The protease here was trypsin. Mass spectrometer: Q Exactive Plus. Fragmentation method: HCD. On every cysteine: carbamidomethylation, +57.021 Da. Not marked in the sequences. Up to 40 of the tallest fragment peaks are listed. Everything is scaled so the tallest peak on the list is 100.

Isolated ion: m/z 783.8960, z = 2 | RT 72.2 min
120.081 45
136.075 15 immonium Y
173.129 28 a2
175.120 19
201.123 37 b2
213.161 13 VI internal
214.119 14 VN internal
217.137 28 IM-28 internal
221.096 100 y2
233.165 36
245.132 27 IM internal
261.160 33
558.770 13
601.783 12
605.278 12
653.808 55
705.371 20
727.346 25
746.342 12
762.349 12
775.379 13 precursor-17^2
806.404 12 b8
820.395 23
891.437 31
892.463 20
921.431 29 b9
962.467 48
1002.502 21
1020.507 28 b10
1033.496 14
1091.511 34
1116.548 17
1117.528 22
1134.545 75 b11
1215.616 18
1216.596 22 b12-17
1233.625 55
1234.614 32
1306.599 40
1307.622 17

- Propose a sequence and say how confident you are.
  SLLGTGNYDVNVIMA
Conf.: firm, 99%

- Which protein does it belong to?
  Josephin-2 (JOSD2, Q8TAC2), residues 61 to 75.

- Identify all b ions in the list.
  b2, b8, b9, b10 and b11.

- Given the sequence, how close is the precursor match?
  The theoretical value, m/z 783.8952, yields a relative error of +1.0 ppm.

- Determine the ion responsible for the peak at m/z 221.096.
  m/z 221.096 represents y2, namely the last 2 residues (MA), charge 1+.